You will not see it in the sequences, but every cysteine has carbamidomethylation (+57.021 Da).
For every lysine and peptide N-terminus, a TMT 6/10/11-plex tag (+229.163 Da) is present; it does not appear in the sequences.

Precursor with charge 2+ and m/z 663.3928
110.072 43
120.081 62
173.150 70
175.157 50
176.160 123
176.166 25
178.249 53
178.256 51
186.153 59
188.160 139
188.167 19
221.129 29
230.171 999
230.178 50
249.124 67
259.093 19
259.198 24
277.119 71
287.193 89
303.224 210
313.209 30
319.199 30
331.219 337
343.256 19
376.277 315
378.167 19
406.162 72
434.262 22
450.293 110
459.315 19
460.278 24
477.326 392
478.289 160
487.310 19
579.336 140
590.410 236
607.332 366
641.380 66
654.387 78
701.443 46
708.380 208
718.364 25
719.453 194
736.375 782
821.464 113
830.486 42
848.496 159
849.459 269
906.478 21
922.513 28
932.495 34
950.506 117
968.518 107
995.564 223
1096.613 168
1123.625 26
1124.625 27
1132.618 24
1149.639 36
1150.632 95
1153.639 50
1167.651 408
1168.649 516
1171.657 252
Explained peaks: 120.081 immonium F, 230.171 cleaved tag, 249.124 FE-CO internal, 259.093 EE internal, 277.119 FE internal, 303.224 a1, 331.219 b1, 376.277 y1, 406.162 FEE internal, 450.293 a2, 459.315 y2-H2O, 460.278 b2-H2O, 477.326 y2, 478.289 b2, 579.336 a3, 590.410 y3, 607.332 b3, 654.387 p-H2O++, 701.443 y4-H2O, 708.380 a4, 718.364 b4-H2O, 719.453 y4, 736.375 b4, 821.464 a5, 830.486 y5-H2O, 848.496 y5, 849.459 b5, 922.513 a6, 932.495 b6-H2O, 950.506 b6, 995.564 y6
Match: TFEEITK [firm]
Chemical formula: C55[13C]8H102N10[15N]2O18; Monoisotopic mass: 1324.7644 Da; Error: +5.0 ppm; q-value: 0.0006; Protein: Large ribosomal subunit protein uL2 (rplB, B8G1W9); Location: 20-26; Organism: Desulfitobacterium hafniense; Observed mass: 1324.771 Da; Residues the ladder does not order: none

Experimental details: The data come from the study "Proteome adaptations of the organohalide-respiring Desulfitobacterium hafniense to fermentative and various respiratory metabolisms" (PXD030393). The sample originates from Desulfitobacterium hafniense DCB-2. Sample details: strain: DCB-2; material: cells; extract: OFF-Gel peptide fraction; fraction: 02. Protein cleavage by trypsin. Recorded with HCD fragmentation (instrument: Orbitrap Fusion Lumos).